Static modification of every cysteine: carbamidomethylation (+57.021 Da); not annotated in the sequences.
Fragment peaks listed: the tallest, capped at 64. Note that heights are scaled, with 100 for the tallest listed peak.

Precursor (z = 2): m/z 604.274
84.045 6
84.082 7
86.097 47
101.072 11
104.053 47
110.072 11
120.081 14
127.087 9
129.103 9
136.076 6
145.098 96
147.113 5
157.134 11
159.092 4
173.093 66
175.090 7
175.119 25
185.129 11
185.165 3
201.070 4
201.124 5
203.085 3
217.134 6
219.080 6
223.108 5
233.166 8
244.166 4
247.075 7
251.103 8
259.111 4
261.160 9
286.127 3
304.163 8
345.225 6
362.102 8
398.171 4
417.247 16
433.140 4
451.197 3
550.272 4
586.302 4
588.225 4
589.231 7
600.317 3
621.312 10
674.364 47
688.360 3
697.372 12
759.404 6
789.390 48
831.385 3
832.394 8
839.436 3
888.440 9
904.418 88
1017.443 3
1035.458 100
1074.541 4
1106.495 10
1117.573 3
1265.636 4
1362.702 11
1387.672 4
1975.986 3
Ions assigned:
- y_1, 175.119
- y_2, 304.163
- y_3, 417.247
- y_5, 674.364
- y_6, 789.390
- y_7, 904.418
- y_8, 1035.458
- y_9, 1106.495
- b_2, 173.093
- y_4-NH3, 586.302
- y_8-H2O, 1017.443
- a_2, 145.098
- int AM-CO, 175.090
- int AM, 203.085
- int MD-CO, 219.080
- int MD, 247.075
- int MDD, 362.102
- int AMDD, 433.140
- immonium E-H2O, 84.045
- immonium L/I, 86.097
- immonium M, 104.053
- immonium W, 159.092
Peptide call: TAMDDAWLER
Reliability: 0.99
Lower-ranked matches: none found
PTMs: none; Monoisotopic mass: 1206.5339 Da; Stretches of unproven order: A6-W7

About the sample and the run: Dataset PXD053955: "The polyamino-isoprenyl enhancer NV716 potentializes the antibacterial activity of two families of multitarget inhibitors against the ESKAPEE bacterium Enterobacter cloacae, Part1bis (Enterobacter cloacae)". The sample was obtained from Enterobacter cloacae. The sample: strain: ATCC 23355; material: cell lysate; extract: streptavidin enrichment of click-labelled proteins. Proteins were subjected to digestion with trypsin. Acquisition instrument: Q Exactive Plus. Fragments with a clear isotope pattern were recalculated as singly charged ions.